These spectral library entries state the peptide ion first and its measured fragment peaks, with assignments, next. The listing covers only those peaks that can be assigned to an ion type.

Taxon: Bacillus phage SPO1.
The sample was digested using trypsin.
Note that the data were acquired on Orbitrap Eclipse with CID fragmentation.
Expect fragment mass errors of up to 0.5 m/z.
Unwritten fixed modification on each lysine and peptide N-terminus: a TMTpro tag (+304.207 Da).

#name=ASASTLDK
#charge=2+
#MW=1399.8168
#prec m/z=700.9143
m/z (Th)  norm. int.  Annotation
348.13  11  a1
376.05  59  b1
451.06  93  y1
516.15  7  b3-H2O
534.10  21  b3
549.10  14  y2-NH3
566.05  12  y2
621.30  9  b4
679.41  30  y3
691.88  59  precursor-H2O^2
835.09  36  b6
867.31  42  y5
950.23  100  b7
1025.43  46  y7
//
Match confidence: 99%